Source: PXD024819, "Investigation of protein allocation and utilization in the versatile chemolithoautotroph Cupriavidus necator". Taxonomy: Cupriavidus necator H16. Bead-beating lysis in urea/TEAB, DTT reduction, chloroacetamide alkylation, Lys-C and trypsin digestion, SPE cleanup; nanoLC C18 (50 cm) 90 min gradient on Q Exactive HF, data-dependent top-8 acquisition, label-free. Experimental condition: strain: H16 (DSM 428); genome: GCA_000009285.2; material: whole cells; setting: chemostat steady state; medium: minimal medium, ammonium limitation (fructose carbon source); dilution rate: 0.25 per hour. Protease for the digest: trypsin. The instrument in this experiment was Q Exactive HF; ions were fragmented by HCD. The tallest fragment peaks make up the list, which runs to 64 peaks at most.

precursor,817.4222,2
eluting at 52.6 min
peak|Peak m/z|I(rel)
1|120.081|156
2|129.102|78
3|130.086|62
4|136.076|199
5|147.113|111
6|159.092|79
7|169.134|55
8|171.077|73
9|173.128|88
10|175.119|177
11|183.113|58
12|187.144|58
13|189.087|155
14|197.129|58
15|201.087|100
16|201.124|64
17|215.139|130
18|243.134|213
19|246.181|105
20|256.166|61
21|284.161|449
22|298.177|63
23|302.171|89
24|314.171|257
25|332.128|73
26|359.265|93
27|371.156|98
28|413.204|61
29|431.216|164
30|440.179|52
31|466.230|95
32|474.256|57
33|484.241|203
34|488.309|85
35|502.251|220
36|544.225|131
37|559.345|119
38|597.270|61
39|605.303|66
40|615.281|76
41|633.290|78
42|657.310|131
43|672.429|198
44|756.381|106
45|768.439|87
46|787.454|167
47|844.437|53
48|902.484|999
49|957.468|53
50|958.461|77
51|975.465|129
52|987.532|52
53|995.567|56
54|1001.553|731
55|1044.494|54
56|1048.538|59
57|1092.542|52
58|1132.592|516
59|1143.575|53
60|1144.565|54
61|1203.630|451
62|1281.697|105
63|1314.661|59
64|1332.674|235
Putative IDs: {"STIEAMVN(+0.98)DIAEIVK": "confident"}
Monoisotopic mass: 1632.8280 Da; Error: +1.1 ppm; Intensity explained: 71%; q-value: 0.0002; From protein: Uridylate kinase (pyrH, Q0KA18); Position in protein: 27-41; Precursor neutral mass: 1632.830 Da
Peak labels: y8 (902.484) | y9 (1001.553) | y10 (1132.592) | y11 (1203.630) | b3-H2O (284.161) | int IEA (314.171) | y12 (1332.674) | b5 (502.251) | int IE (243.134) | b5-H2O (484.241) | y6 (672.429) | y7 (787.454) | b4 (431.216) | b2 (189.087) | int TI (215.139) | y5 (559.345) | y1 (147.113) | y2 (246.181) | int EA (201.087) | y3 (359.265) | b3 (302.171) | y4 (488.309) | b6 (633.290) | y1-H2O (129.102) | b6-H2O (615.281) | b2-H2O (171.077) | int EAM (332.128) | y1-NH3 (130.086) | b4-H2O (413.204) | y12-H2O (1314.661) | int TI-CO (187.144) | int TI-H2O (197.129) | a5 (474.256)